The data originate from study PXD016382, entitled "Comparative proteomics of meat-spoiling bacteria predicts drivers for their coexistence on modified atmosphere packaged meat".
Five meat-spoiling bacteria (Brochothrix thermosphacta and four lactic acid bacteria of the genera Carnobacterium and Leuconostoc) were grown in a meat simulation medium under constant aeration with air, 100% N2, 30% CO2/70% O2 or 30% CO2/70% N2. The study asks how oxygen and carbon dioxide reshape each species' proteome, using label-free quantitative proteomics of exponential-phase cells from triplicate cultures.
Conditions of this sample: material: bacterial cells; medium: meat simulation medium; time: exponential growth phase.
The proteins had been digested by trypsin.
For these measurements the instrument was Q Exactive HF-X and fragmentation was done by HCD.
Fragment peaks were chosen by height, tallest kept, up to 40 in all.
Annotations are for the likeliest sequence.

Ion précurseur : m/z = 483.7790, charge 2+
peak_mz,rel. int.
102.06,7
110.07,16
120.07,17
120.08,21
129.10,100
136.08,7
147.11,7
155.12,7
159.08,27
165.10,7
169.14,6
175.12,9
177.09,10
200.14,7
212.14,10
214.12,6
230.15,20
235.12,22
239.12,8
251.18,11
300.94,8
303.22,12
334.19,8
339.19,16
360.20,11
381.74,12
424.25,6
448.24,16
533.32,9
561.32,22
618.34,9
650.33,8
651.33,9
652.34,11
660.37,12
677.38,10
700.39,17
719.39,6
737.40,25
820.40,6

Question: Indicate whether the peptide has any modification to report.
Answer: None.

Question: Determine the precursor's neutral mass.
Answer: Taking the proton mass 1.00728 off the m/z and then multiplying by 2 gives 965.543 Da.

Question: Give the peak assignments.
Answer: 102.06: y_1-H2O; 110.07: imm(H); 120.07: y_1; 159.08: y_2-H2O; 177.09: y_2; 212.14: b_2-H2O; 230.15: b_2; 334.19: int(PHV); 339.19: b_6^2+; 360.20: y_7-H2O^2+; 424.25: b_8^2+; 448.24: int(PHVN); 561.32: int(PHVNI); 618.34: int(PHVNIG); 677.38: b_6; 719.39: y_7-H2O; 737.40: y_7

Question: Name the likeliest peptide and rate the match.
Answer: TKPHVNIGT
Confidence: 98%

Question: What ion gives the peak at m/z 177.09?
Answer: At m/z 177.09: y_2, corresponding to the last 2 residues (GT), charge 1+.